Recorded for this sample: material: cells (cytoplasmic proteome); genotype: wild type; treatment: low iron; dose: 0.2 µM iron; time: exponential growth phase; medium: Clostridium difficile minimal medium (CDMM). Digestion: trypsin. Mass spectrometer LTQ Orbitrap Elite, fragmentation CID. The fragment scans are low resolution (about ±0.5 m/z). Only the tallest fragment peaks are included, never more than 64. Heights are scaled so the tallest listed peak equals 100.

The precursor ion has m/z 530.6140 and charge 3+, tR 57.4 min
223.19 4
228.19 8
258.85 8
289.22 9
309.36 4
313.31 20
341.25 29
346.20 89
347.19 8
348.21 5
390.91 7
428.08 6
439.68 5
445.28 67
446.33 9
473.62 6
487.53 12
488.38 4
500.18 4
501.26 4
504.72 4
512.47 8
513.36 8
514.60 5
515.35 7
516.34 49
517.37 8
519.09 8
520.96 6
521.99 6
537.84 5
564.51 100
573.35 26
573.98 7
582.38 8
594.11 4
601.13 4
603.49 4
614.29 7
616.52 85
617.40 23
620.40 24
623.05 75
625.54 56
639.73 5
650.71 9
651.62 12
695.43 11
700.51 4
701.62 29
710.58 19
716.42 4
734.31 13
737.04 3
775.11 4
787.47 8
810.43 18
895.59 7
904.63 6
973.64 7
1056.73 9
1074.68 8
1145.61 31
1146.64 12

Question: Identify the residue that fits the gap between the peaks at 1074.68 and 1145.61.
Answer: The spacing comes out at 70.93. That corresponds to alanine (A), residue mass 71.04.

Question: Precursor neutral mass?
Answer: Neutral mass = 3 × (m/z − 1.00728) = 1588.820 Da.

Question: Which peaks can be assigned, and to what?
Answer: 289.22 = y2 +NR, 346.20 = y3 +G, 445.28 = y4 +V, 223.19 = y4^2, 516.34 = y5 +A, 258.85 = y5^2, 617.40 = y6 +T, 309.36 = y6^2, 390.91 = y7^2 +Y, 895.59 = y8 +D, 504.72 = y9^2 +L, 625.54 = y12^2 +PSG, 710.58 = y14^2 +GL, 228.19 = b3 +VAG, 341.25 = b4 +L, 582.38 = b7 +PSG, 695.43 = b8 +L, 810.43 = b9 +D, 973.64 = b10 +Y, 487.53 = b10^2, 1074.68 = b11 +T, 537.84 = b11^2, 1145.61 = b12 +A, 573.35 = b12^2, 623.05 = b13^2 +V, 651.62 = b14^2 +G, 616.52 = y12-H2O^2, 701.62 = y14-H2O^2, 564.51 = b12-H2O^2, 313.31 = a4, 446.33 = y4 isotope, 517.37 = y5 isotope, 1146.64 = b12 isotope

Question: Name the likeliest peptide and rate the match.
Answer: VAGLPSGLDYTAVGNR
Estimated confidence: 0.99

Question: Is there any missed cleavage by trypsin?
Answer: None.

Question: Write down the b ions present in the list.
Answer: b3, b4, b7, b8, b9, b10, b11, b12, b13 and b14.

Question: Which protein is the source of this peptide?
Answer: Cell wall protein V (cwpV, B6EFG6), residues 570 to 585 (not unique: other genes encoding it, 1).